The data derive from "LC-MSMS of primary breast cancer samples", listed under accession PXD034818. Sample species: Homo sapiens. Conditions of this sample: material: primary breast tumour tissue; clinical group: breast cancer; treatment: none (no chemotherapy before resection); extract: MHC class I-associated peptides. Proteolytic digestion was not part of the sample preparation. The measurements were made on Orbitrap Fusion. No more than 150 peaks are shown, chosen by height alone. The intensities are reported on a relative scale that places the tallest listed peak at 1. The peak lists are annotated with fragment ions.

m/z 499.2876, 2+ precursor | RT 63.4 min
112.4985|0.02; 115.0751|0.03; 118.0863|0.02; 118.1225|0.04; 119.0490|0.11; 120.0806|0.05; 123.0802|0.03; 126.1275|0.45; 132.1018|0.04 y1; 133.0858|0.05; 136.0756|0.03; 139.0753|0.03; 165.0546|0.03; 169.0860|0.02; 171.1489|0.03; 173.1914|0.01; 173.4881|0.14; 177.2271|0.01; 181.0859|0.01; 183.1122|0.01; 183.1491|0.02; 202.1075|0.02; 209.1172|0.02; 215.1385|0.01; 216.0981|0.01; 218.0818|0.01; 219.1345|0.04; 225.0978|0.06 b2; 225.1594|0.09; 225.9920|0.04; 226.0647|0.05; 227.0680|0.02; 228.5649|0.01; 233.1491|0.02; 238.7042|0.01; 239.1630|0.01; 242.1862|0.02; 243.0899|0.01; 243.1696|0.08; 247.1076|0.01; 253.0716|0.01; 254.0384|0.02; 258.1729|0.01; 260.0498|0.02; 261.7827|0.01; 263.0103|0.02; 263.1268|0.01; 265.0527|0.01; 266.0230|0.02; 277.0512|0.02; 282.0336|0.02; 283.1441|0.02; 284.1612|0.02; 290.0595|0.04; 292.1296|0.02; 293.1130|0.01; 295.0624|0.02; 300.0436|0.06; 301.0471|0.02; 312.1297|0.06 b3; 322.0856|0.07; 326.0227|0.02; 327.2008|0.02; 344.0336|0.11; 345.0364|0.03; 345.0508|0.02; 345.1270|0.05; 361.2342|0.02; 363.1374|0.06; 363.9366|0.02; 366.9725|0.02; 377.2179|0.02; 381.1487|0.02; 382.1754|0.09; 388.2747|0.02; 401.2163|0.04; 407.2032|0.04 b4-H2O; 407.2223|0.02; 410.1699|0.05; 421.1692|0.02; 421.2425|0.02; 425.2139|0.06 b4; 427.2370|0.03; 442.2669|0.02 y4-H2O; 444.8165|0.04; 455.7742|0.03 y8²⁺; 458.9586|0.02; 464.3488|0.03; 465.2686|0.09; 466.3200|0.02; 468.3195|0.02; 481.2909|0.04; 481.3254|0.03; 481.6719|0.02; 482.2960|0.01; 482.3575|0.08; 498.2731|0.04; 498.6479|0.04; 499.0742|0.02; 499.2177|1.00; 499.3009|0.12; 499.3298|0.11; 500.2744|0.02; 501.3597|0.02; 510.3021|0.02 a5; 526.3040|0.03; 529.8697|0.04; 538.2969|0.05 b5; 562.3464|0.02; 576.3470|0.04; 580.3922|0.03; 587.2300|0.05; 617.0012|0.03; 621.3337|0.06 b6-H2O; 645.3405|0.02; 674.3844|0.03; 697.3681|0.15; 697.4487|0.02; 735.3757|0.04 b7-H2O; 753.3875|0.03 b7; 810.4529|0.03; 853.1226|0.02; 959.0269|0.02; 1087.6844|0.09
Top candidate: SHSIITNLL
Match probability: 90%
Modified residues: none | Molecular formula: C44H76N12O14 | Calculated mass: 996.5604 Da | Mass error: +0.3 ppm | Share of listed intensity explained: 9% | Backbone bonds with an ion: 7 of 8 | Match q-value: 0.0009 | Protein: Lysosomal acid glucosylceramidase (GBA1, P04062) | Location: 403-411 | Neutral mass: 996.561 Da | Residues whose order the peaks leave open: T6-N7